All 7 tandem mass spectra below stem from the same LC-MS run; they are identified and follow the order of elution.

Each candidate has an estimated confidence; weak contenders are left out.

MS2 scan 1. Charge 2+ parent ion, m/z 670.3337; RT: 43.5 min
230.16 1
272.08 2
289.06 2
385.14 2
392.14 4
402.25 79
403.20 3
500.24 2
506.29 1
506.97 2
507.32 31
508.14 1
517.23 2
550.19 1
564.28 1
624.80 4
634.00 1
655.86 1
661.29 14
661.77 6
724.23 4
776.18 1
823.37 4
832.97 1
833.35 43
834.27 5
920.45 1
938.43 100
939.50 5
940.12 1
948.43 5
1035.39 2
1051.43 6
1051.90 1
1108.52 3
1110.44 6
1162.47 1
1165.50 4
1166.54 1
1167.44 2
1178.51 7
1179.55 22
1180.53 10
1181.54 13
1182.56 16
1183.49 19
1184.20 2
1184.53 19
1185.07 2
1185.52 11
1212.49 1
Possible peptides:
1. (tmtpro)-SDGC(cam)VDIGGR: 99%
Error: +0.4 ppm
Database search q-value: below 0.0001
Taxon: Streptomyces formicae
Observed mass: 1338.653 Da
Fragment matches:
272.08  y3-NH3
385.14  y4-NH3
392.14  b1
402.25  y4
403.20  y4 iso1
507.32  b2
508.14  b2 iso1
564.28  b3
661.29  parent-H2O^2
724.23  b4
823.37  b5
833.35  y8
834.27  y8 iso1
938.43  b6
939.50  b6 iso1
948.43  y9
1051.43  b7
1108.52  b8
1165.50  b9
1166.54  b9 iso1

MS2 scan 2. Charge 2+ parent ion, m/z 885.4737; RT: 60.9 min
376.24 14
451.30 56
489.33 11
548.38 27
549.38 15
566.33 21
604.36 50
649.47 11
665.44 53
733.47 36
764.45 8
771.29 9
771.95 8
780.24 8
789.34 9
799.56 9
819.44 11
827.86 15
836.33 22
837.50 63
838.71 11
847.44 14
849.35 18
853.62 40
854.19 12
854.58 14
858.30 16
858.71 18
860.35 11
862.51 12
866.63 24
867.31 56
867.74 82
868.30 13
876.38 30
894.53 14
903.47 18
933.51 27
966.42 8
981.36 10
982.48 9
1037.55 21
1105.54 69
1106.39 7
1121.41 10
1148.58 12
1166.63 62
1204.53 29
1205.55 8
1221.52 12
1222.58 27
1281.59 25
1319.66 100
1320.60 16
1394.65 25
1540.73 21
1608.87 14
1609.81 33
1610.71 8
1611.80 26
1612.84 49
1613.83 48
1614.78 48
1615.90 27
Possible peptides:
1. (tmtpro)-ALDEAEGDVDK(tmtpro): 99%
Error: -0.7 ppm
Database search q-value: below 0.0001
Taxon: Streptomyces formicae
Observed mass: 1768.933 Da
Fragment matches:
376.24  b1
451.30  y1
489.33  b2
548.38  y2-H2O
566.33  y2
604.36  b3
665.44  y3
733.47  b4
819.44  y5-H2O
837.50  y5
876.38  parent-H2O^2
933.51  b6
966.42  y6
1037.55  y7
1105.54  b8
1106.39  b8 iso1
1148.58  y8-H2O
1166.63  y8
1204.53  b9
1205.55  b9 iso1
1281.59  y9
1319.66  b10
1320.60  b10 iso1
1394.65  y10

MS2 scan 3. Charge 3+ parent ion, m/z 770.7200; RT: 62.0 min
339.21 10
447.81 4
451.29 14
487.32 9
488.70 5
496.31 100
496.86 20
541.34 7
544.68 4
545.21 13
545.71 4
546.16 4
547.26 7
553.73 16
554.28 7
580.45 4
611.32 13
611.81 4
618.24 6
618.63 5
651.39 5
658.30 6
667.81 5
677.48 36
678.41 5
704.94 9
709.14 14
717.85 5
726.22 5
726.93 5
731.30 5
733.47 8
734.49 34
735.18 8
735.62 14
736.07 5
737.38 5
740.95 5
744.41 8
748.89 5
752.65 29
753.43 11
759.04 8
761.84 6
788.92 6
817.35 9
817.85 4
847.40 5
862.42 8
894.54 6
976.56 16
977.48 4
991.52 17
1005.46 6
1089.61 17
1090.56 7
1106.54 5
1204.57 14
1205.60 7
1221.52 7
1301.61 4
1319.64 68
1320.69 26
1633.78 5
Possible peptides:
1. (tmtpro)-EIADENIDDPC(cam)GPEK(tmtpro): 99%
Error: +1.7 ppm
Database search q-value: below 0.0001
Taxon: Streptomyces formicae
Observed mass: 2309.138 Da
Fragment matches:
339.21  y3^2
447.81  y5^2
451.29  y1
496.31  y6^2
547.26  b2
553.73  y7^2
580.45  y2
611.32  y8^2
651.39  b9-H2O^2
667.81  y9^2
677.48  y3
678.41  y3 iso1
709.14  b10^2
733.47  b4
734.49  y4
788.92  b11^2
817.35  b12^2
862.42  b5
894.54  y5
976.56  b6
977.48  b6 iso1
991.52  y6
1089.61  b7
1090.56  b7 iso1
1106.54  y7
1204.57  b8 or y8-NH3
1221.52  y8
1301.61  b9-H2O
1319.64  b9
1320.69  b9 iso1
1633.78  b12

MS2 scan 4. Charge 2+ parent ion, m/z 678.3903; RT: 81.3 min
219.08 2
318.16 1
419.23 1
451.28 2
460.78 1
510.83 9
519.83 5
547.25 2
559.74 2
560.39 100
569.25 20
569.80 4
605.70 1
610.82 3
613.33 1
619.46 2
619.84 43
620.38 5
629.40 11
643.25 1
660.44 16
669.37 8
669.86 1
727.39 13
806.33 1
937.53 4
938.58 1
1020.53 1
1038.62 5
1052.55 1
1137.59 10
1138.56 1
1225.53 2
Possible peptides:
1. (tmtpro)-ASTYPLTVTV: 90%
Error: -0.6 ppm
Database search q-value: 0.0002
Taxon: Streptomyces formicae
Observed mass: 1354.766 Da
Fragment matches:
219.08  y2
318.16  y3
419.23  y4
629.40  y6
669.37  parent-H2O^2
727.39  b4
937.53  b6
938.58  b6 iso1
1020.53  b7-H2O
1038.62  b7
1137.59  b8
1138.56  b8 iso1

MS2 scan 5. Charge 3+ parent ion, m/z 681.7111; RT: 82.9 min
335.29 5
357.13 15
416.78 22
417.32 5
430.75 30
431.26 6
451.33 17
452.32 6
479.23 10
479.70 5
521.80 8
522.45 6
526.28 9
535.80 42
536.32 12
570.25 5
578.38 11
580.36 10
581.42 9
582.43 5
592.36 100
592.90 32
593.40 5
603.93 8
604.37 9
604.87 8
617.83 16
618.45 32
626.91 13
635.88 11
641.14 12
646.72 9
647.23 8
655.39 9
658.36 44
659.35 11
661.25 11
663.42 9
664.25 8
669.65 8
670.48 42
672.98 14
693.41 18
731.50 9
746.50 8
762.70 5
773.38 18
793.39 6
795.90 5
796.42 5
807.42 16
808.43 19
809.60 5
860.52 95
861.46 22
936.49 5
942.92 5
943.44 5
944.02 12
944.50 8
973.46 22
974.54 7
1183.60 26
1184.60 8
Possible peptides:
1. (tmtpro)-HTLGFPLLSDPEGTVR: 90%
Error: -0.3 ppm
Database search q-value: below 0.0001
Taxon: Streptomyces formicae
Observed mass: 2042.111 Da
Fragment matches:
357.13  b4^2 or y3-H2O
430.75  y8^2 or b5^2
479.23  b6^2
535.80  b7^2
592.36  y11^2 or b8^2
626.91  b9-H2O^2
635.88  b9^2
658.36  y6
659.35  y6 iso1
693.41  b10^2
773.38  y7
860.52  b5
861.46  b5 iso1
973.46  y9
974.54  y9 iso1
1183.60  y11
1184.60  y11 iso1

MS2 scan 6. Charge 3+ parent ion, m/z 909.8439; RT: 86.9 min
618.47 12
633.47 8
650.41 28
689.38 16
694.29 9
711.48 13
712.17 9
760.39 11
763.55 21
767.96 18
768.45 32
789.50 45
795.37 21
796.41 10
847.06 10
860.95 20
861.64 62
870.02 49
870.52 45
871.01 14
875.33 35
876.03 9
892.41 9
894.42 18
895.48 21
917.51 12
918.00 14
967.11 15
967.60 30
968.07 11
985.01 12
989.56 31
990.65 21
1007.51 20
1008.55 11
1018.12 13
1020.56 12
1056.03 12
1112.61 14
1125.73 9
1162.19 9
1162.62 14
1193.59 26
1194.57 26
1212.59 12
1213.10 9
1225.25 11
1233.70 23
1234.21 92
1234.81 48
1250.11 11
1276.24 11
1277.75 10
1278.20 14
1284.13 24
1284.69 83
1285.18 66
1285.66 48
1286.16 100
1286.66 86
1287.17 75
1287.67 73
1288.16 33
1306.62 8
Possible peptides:
1. (tmtpro)-TVLAAGGDK(tmtpro)LWLVTSETDSR: 99%
Error: -0.0 ppm
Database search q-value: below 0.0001
Taxon: Streptomyces formicae
Observed mass: 2726.510 Da
Fragment matches:
618.47  b3
689.38  b4
694.29  y6
711.48  b9^2
760.39  b5
768.45  b10^2
795.37  y7
796.41  y7 iso1
860.95  b11^2 or y12-H2O^2
870.02  y12^2
894.42  y8
917.51  b12^2
967.11  b13^2
989.56  b8
990.65  b8 iso1
1007.51  y9
1008.55  y9 iso1
1125.73  b16^2
1193.59  y10
1233.70  b18^2
1306.62  y11

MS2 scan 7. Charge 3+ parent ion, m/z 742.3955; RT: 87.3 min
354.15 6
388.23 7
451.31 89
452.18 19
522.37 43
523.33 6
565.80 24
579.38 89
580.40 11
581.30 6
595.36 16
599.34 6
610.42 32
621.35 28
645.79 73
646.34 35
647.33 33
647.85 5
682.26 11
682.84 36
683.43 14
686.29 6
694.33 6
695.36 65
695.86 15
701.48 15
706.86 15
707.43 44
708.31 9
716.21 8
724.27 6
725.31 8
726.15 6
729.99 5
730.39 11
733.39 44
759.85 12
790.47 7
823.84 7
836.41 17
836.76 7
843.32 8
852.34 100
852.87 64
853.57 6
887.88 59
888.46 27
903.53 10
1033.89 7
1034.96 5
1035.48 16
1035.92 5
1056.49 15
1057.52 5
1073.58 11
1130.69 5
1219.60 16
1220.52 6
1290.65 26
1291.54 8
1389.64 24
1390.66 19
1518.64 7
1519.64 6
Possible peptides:
1. (tmtpro)-FFDGLGDYAVEQGAK(tmtpro): 99%
Error: -0.7 ppm
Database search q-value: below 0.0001
Taxon: Streptomyces formicae
Observed mass: 2224.165 Da
Fragment matches:
354.15  y4^2
451.31  y1
522.37  y2
523.33  y2 iso1
579.38  y3
580.40  y3 iso1
599.34  b2
610.42  b8^2
645.79  b9^2
695.36  b10^2
707.43  y4
708.31  y4 iso1
759.85  b11^2
823.84  b12^2
836.41  y5
843.32  b13-H2O^2
852.34  b13^2
887.88  b14^2 or y14^2
1056.49  b7
1057.52  b7 iso1
1219.60  b8
1220.52  b8 iso1
1290.65  b9
1291.54  b9 iso1
1389.64  b10
1390.66  b10 iso1
1518.64  b11
1519.64  b11 iso1

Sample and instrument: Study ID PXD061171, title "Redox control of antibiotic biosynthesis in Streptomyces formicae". Taxonomy: Streptomyces formicae. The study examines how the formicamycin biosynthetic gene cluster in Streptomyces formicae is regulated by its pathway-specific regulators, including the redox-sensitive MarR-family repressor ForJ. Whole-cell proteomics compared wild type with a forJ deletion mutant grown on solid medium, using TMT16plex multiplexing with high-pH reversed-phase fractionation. The sample: material: whole-cell biomass; medium: SFM agar; time: 5 days growth. Enzyme: trypsin. MS/MS on Orbitrap Eclipse, fragmentation by CID. Expect fragment mass errors of up to 0.5 m/z.